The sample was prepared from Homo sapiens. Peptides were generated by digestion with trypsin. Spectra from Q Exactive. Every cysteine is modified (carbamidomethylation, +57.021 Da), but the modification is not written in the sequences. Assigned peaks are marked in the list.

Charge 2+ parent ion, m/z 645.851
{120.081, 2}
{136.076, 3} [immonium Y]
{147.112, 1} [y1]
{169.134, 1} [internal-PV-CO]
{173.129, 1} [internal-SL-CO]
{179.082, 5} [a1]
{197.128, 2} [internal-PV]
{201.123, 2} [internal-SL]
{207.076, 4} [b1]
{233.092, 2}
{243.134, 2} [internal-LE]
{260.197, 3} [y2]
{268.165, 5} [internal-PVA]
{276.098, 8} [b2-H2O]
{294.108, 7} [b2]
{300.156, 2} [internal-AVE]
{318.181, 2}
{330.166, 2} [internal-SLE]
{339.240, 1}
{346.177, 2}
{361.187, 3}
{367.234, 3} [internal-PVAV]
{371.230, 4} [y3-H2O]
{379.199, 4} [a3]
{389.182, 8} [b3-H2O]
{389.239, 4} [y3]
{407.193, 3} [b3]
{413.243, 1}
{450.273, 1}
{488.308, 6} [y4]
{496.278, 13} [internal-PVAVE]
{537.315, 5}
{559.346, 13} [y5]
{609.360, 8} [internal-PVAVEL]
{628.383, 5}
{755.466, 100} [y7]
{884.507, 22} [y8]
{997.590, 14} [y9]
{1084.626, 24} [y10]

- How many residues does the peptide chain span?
  11 amino acid residues.

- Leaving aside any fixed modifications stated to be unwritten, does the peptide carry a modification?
  Yes, report carbamylation on the N-terminus.

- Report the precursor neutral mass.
  1289.687 Da, from (m/z − 1.00728) × 2.

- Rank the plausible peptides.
  (carb)-YSLEPVAVELK - 0.85

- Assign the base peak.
  m/z 755.466 is due to y7, that is, the last 7 residues (PVAVELK), charge 1+.

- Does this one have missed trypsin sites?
  No, none.

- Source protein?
  Phosphoglycerate kinase 1 (PGK1, P00558), residues 76 to 86.